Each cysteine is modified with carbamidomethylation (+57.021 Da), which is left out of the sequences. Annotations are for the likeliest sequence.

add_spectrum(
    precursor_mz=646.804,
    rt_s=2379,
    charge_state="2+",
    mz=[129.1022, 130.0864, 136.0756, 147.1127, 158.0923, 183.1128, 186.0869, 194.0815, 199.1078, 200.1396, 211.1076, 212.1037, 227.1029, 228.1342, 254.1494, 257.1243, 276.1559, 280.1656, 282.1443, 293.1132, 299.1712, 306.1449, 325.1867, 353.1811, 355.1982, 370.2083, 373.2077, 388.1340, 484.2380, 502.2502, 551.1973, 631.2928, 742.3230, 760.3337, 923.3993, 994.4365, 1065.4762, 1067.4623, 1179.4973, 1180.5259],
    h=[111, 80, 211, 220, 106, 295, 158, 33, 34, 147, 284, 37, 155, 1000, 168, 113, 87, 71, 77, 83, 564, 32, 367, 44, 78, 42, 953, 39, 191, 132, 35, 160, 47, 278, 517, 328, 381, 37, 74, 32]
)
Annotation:
y1	147.1127
y2	276.1559
y3	373.2077
y4	502.2502
y5	631.2928
y6	760.3337
y7	923.3993
y8	994.4365
y9	1065.4762
b2	228.1342
b3	299.1712
b4	370.2083
y1-H2O	129.1022
y1-NH3	130.0864
y3-H2O	355.1982
y4-H2O	484.2380
y6-H2O	742.3230
b2-NH3	211.1076
b3-NH3	282.1443
b4-NH3	353.1811
a2	200.1396
internal-NA-CO	158.0923
internal-NA	186.0869
internal-EP-CO	199.1078
internal-EP	227.1029
internal-NAA	257.1243
internal-YE	293.1132
internal-AAY	306.1449
internal-EEE	388.1340
internal-YEEE	551.1973
imm Y	136.0756
Putative peptide: LNAAYEEEPEK, 99%
Modifications: none; Monoisotopic mass: 1291.5932 Da; Cleavages seen: 9 of 10; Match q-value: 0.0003; Stretches of unproven order: L1-N2

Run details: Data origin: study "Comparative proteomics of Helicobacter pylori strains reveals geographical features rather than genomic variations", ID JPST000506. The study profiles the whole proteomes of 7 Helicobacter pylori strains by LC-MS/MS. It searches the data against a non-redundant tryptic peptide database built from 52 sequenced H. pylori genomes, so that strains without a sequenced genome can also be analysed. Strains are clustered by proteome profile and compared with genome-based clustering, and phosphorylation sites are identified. Sample conditions: organism: Helicobacter pylori. Digestion protease: trypsin.